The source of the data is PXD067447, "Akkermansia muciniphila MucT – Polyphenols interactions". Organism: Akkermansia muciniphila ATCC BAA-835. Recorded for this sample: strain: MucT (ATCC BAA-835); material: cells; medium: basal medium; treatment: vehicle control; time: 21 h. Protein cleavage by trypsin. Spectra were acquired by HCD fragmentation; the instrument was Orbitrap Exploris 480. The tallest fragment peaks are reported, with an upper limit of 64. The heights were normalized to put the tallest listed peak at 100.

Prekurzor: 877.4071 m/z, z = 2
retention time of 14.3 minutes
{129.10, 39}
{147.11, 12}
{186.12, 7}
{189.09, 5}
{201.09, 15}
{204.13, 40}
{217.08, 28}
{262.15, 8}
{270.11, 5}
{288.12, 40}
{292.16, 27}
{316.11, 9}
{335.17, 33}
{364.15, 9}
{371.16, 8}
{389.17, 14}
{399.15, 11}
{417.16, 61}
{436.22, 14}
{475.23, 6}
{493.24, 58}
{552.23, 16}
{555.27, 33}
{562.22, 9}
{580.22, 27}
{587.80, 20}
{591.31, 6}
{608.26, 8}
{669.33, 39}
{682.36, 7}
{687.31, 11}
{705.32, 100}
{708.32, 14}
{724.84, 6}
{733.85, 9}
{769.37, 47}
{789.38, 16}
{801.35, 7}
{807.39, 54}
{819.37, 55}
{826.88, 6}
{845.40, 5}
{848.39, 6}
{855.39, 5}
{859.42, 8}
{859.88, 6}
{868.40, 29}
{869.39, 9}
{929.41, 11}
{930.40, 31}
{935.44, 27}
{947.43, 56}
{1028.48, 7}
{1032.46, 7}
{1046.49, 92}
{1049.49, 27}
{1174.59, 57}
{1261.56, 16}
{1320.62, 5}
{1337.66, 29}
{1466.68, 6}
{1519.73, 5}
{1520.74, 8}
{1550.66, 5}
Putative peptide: TDAEYKVQNPDGTMGK - almost certain
Modifications: none
Calculated monoisotopic mass: 1752.7989 Da
Precursor error: +0.4 ppm
Matched intensity: 93%
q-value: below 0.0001
Species: Akkermansia muciniphila
Neutral mass: 1752.800 Da
Residues whose order the peaks leave open: P10-D11
Assignments: y7 at 705.32, y10 at 1046.49, b4 at 417.16, y5 at 493.24, y11 at 1174.59, y9 at 947.43, y8 at 819.37, b7 at 807.39, y14^2+ at 769.37, y2 at 204.13, b3 at 288.12, y1-H2O at 129.10, y12^2+ at 669.33, y3 at 335.17, y9-NH3 at 930.40, p-H2O^2+ at 868.40, y12 at 1337.66, b2 at 217.08, b8 at 935.44, int YK at 292.16, b5 at 580.22, b9 at 1049.49, y11^2+ at 587.80, a5 at 552.23, b7-H2O at 789.38, b11 at 1261.56, int AE at 201.09, a4 at 389.17, y4 at 436.22, b6 at 708.32, y1 at 147.11, y9-H2O at 929.41, b4-H2O at 399.15, y7-H2O at 687.31, int AEY at 364.15, y13^2+ at 733.85, b5-H2O at 562.22, int DAE at 316.11, int PDGT at 371.16, y14-H2O iso1 at 1520.74, y10-H2O at 1028.48, y2-H2O at 186.12, y8-H2O at 801.35, b9-NH3 at 1032.46, y15^2+ at 826.88, y13-H2O^2+ at 724.84, y13 at 1466.68, y5-H2O at 475.23, y14-H2O at 1519.73, y12-NH3 at 1320.62, b14 at 1550.66, a2 at 189.09, b3-H2O at 270.11